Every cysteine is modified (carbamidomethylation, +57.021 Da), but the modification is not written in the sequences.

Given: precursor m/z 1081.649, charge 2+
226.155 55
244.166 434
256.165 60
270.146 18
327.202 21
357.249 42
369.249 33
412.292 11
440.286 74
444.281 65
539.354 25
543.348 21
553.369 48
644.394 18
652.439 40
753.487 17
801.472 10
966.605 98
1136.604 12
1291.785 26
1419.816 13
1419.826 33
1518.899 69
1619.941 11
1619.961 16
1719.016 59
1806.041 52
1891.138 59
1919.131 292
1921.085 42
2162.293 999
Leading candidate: AALLALVTGRPVEQVTVSLPK
Confidence in the match: very strong
Competing matches: none found
Mods: none | Chemical formula: C98H172N26O28 | Monoisotopic mass: 2161.2834 Da | Intensity explained: 94% | Bond coverage: 13 of 20 | Source protein: Cobalt-precorrin-5B C(1)-methyltransferase (cbiD, A0A060HG95) | Residues: 26-46 | Taxon: Nitrososphaera viennensis | Stretches of unproven order: A1-L3, G9-R10, P11-Q14, P20-K21
Peak assignments:
244.166	y(2)
357.249	y(3)
444.281	y(4)
543.348	y(5)
644.394	y(6)
256.165	b(3)
369.249	b(4)
440.286	b(5)
553.369	b(6)
652.439	b(7)
753.487	b(8)
966.605	b(10)
1419.826	b(14)
1518.899	b(15)
1619.941	b(16)
1719.016	b(17)
1806.041	b(18)
1919.131	b(19)
226.155	y(2)-H2O
801.472	b(16)-H2O++
412.292	a(5)
1891.138	a(19)
2162.293	prec

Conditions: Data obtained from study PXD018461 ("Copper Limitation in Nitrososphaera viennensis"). The sample is from Nitrososphaera viennensis EN76. Sample conditions: strain: EN76; material: cells; treatment: copper limitation (TETA chelator); time: 13 days; extract: TRIzol protein extract. Enzymatic digestion was performed using trypsin. Note that the instrument was Q Exactive Plus. The peak lists were processed by MaxQuant, which moves fragments of known charge to their 1+ m/z.